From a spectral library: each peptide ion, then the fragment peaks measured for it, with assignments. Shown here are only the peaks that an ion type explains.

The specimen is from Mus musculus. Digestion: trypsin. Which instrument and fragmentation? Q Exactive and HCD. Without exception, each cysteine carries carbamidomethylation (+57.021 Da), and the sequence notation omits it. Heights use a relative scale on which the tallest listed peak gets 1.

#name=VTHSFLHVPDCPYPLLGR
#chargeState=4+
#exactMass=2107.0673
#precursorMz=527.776
peak_mz,INTENSITY,ion
173.128,0.11,a(2)
175.119,0.10,y(1)
201.123,0.04,b(2)
215.114,0.02,y(2)-NH3
232.140,0.04,y(2)
278.184,0.04,y(5) 2+
345.225,0.10,y(3)
373.118,0.15,internal PDC
411.717,0.05,b(7) 2+
458.306,0.05,y(4)
461.249,0.03,b(8) 2+
555.362,1.00,y(5)
567.291,0.09,b(10) 2+
647.307,0.24,b(11) 2+
685.366,0.03,b(6)
822.426,0.15,b(7)
921.491,0.21,b(8)
Chance of being right: 0.99

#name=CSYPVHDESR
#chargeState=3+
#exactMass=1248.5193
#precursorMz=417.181
peak_mz,INTENSITY,ion
102.055,0.10,imm E
110.072,0.86,imm H
112.087,0.08,imm R-NH3
133.043,0.45,a(1)
136.076,0.86,imm Y
158.093,0.15,y(1)-NH3
169.134,0.44,internal PV-CO
175.119,0.46,y(1)
197.129,0.14,internal PV
220.075,0.19,a(2)
230.059,0.08,b(2)-H2O
237.134,0.08,internal VH
248.070,0.13,b(2)
261.123,0.08,internal YP
262.151,0.33,y(2)
322.143,1.00,y(5) 2+
371.678,0.17,y(6) 2+
391.194,0.27,y(3)
393.122,0.11,b(3)-H2O
420.204,0.74,y(7) 2+
501.735,0.13,y(8) 2+
506.220,0.55,y(4)
643.279,0.79,y(5)
742.346,0.28,y(6)
839.403,0.34,y(7)
Chance of being right: 0.99